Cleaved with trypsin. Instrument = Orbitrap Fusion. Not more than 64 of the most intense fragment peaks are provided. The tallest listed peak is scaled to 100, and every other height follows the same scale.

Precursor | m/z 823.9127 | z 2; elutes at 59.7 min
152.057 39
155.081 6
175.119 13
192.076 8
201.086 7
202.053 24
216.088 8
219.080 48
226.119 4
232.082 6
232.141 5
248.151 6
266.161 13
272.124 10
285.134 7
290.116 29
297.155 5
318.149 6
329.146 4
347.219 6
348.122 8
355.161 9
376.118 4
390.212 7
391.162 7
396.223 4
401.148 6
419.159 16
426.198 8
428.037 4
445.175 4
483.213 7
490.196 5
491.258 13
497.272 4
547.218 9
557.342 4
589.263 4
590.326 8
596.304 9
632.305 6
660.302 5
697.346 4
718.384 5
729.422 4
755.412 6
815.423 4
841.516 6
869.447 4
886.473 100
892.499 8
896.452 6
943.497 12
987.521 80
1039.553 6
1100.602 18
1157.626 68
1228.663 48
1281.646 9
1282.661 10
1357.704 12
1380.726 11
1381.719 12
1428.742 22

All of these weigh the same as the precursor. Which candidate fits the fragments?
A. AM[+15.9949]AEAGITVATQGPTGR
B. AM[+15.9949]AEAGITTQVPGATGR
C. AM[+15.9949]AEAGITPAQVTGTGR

Pick C, AM[+15.9949]AEAGITPAQVTGTGR.

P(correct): 99%
Ion assignments: b2-CH4SO = 155.081; y1 = 175.119; AE internal = 201.086; b2 = 219.080; b3-CH4SO = 226.119; y2 = 232.141; AEA internal = 272.124; b3 = 290.116; PAQ internal = 297.155; AEAG internal = 329.146; M[+15.9949]AE internal = 348.122; b4-CH4SO = 355.161; y4 = 390.212; a4 = 391.162; PAQV internal = 396.223; b4-H2O = 401.148; b4 = 419.159; b5-CH4SO = 426.198; b5 = 490.196; y5 = 491.258; PAQVT internal = 497.272; b6 = 547.218; y6 = 590.326; b7-CH4SO = 596.304; a7 = 632.305; b7 = 660.302; b8-CH4SO = 697.346; y7 = 718.384; y9-NH3 = 869.447; y9 = 886.473; y10 = 987.521; y11 = 1100.602; y12 = 1157.626; y13 = 1228.663; y14 = 1357.704; y15 = 1428.742
Probably mixed in: HKVNQFYTAPTAIR, 2+, precursor 823.44. Ions: b2 = 266.161; y5 = 557.342; y7 = 729.422; y9 = 1039.553; y12 = 1380.726